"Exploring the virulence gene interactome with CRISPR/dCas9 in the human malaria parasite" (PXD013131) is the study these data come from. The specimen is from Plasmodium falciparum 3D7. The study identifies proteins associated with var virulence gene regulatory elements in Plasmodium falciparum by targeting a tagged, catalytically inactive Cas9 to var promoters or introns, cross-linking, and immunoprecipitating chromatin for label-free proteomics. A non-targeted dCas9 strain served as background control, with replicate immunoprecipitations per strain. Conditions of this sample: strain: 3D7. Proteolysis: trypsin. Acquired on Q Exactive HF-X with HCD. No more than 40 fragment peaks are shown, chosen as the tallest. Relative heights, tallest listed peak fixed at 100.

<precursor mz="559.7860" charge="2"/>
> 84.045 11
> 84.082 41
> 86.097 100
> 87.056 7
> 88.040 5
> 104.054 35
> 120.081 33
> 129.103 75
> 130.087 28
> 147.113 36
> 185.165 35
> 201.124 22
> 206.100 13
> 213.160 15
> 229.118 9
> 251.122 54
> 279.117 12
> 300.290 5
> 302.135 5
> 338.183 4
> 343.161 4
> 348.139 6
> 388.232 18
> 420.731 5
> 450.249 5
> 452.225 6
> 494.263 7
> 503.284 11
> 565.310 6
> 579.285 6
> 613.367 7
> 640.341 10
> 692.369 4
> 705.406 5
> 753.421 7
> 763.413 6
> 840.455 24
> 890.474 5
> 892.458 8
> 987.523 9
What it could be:
  MFSLHNLEK, probability 99%
Modified residues: none
Explained intensity: 77%
Bonds covered: 6 of 8
Observed mass: 1117.557 Da
Order taken from the database: N6-E8
Assignments: 147.113 y1 +K, 503.284 y4 +NLE, 640.341 y5 +H, 753.421 y6 +L, 840.455 y7 +S, 420.731 y7++, 987.523 y8 +F, 494.263 y8++, 279.117 b2 +MF, 129.103 y1-H2O, 130.087 y1-NH3, 348.139 b3-H2O, 251.122 a2, 201.124 int. SL, 338.183 int. SLH, 452.225 int. SLHN, 84.045 imm(E-H2O), 84.082 imm(K-NH3), 86.097 imm(L/I), 87.056 imm(N), 104.054 imm(M), 120.081 imm(F)